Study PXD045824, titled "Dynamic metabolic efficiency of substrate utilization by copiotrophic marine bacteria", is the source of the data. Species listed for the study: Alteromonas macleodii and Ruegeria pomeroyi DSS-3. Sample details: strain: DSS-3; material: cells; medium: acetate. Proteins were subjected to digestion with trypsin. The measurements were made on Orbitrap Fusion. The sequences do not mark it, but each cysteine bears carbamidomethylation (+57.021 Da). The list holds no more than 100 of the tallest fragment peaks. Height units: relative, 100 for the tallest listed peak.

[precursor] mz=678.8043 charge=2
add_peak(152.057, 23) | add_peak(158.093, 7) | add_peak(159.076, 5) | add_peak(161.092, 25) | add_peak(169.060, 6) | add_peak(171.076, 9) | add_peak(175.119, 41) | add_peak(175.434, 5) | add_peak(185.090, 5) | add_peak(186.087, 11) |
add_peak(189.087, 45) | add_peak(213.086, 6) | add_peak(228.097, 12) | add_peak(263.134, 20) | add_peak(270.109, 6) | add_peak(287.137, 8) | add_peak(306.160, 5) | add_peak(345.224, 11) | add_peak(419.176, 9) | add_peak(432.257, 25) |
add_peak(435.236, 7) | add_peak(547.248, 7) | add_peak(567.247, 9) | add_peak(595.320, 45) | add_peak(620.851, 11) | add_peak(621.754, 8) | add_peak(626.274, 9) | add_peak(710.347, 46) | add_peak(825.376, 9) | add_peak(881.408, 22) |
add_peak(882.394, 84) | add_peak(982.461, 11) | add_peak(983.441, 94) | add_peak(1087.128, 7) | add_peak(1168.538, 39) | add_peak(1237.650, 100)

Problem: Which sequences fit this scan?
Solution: STGQTGN[Deamidated]DYSGIR [0.99]

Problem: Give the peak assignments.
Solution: 158.093 (y1-NH3), 159.076 (internal TG), 161.092 (a2), 171.076 (b2-H2O), 175.119 (y1), 186.087 (internal GQ), 189.087 (b2), 228.097 (b3-H2O), 287.137 (internal TGQ), 345.224 (y3), 432.257 (y4), 547.248 (y10-H2O++), 595.320 (y5), 710.347 (y6), 825.376 (y7), 882.394 (y8), 983.441 (y9)

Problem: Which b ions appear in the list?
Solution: b2.

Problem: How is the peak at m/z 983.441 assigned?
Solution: The signal at m/z 983.441 is annotated y9: the last 9 residues (TGNDYSGIR), charge 1+.

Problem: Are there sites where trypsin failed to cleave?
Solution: None were missed.

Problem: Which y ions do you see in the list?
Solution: y1, y3, y4, y5, y6, y7, y8 and y9.